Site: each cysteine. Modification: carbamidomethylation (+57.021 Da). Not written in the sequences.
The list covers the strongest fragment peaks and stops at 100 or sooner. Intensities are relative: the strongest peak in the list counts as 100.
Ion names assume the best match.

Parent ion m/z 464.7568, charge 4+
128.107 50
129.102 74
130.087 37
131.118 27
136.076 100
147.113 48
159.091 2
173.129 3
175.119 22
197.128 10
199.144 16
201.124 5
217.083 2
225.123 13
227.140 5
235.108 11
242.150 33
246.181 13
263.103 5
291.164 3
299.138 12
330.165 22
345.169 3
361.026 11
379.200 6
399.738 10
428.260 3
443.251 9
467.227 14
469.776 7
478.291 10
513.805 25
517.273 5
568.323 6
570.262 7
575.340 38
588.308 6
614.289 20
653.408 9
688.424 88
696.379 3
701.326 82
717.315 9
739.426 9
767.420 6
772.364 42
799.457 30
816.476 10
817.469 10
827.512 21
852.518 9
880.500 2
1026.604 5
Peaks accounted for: y1 147.113, y8 827.512, y9++ 478.291, y10 1026.604, y10++ 513.805, b4 570.262, b5 717.315, y1-H2O 129.102, y1-NH3 130.087, y4-NH3++ 201.124, y6-H2O 653.408, y9-NH3++ 469.776, a2 299.138, immonium Y 136.076
Putative IDs:
1. YYKDFLAQGVRPSALK (fairly confident, 90%)
Chemical formula: C87H134N22O23
Monoisotopic mass: 1854.9992 Da
Intensity explained: 36%
Backbone bonds with an ion: 6 of 15
Precursor neutral mass: 1854.998 Da

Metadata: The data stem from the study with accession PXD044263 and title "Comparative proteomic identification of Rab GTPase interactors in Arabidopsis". The sample analysed here came from Arabidopsis thaliana. The proteins had been digested by trypsin. Acquired on Q Exactive.